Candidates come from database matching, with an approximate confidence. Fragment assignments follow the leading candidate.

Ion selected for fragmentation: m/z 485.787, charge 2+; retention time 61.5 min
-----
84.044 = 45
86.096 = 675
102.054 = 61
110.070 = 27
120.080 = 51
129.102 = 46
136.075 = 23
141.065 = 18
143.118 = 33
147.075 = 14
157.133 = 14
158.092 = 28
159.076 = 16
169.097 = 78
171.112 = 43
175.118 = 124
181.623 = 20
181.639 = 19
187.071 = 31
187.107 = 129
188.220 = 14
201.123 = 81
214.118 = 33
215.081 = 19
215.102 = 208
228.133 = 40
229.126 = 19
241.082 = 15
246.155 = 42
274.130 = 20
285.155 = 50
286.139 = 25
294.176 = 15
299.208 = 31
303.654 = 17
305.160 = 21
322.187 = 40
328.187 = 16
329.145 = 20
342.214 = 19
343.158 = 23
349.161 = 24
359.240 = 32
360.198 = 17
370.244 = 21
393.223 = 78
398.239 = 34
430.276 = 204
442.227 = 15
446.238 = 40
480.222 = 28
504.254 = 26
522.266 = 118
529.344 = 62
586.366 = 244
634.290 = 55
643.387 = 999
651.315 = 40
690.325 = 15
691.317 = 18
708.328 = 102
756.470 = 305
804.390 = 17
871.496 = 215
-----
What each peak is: 643.39 [y7], 86.10 [imm. L/I], 756.47 [y8], 586.37 [y6], 871.50 [y9], 215.10 [b2], 430.28 [y4], 187.11 [a2], 175.12 [y1], 529.34 [y5], 285.16 [int(GGVA)], 171.11 [int(IG)], 246.16 [y2], 228.13 [int(IGG)], 214.12 [int(GGV)], 143.12 [int(IG-CO)], 359.24 [y3], 158.09 [y1-NH3], 286.14 [int(DIG)], 343.16 [int(DIGG)], 229.13 [y2-NH3], 342.21 [y3-NH3], 328.19 [b3], 442.23 [b5]
Best candidate: VDIGGVAIAR
ID confidence: confident, 99%
Mods: none | Chemical formula: C42H75N13O13 | Calculated monoisotopic mass: 969.5607 Da | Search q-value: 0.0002 | Stretches of unproven order: none

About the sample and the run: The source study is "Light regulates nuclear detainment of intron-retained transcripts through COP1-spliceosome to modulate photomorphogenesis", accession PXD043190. Sample source (organism): Arabidopsis thaliana. Conditions of this sample: genotype: DCS2 overexpression (YFP tag); treatment: immunoprecipitation bait DCS2 (YFP tag). The enzyme used for digestion was trypsin. Mass spectrometer Orbitrap Fusion, fragmentation HCD.